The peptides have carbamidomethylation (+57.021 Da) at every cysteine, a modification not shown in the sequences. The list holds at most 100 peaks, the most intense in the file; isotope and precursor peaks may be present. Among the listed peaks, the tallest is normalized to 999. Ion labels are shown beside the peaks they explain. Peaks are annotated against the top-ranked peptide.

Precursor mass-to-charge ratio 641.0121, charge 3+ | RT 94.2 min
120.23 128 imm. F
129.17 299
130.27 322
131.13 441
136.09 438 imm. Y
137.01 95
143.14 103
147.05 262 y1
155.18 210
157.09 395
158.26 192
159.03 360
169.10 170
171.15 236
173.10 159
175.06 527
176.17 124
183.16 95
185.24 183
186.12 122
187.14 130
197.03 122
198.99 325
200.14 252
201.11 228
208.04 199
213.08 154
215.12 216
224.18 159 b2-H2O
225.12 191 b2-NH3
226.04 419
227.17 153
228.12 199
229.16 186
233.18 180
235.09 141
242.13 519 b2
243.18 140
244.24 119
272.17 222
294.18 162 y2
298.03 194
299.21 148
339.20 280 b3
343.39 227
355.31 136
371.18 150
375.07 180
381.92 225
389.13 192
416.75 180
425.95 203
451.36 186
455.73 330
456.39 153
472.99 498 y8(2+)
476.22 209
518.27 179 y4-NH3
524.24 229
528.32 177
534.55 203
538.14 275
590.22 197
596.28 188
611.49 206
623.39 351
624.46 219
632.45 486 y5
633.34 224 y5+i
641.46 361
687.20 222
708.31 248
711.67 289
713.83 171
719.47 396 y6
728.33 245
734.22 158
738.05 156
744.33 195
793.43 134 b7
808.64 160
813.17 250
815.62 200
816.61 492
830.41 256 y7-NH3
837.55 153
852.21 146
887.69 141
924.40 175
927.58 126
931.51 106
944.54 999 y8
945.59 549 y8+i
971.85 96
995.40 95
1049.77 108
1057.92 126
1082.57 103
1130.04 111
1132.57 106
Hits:
* LQPGSFYALPQSPQLFK [99%]
Molecular formula: C92H137N21O24; Theoretical neutral mass: 1920.0145 Da; Mass error: -0.0 ppm; Bond coverage: 8 of 16; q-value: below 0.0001; Observed mass: 1920.014 Da

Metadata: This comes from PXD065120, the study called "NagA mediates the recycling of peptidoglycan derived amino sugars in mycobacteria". The sample derives from Mycolicibacterium smegmatis. Sample details: material: whole cells; medium: Middlebrook 7H9; time: mid-exponential phase (OD600 0.8); genotype: wild type. The digesting enzyme was trypsin. These spectra were measured on Orbitrap Fusion. Fragments were measured at unit resolution, so match them within 0.5 m/z.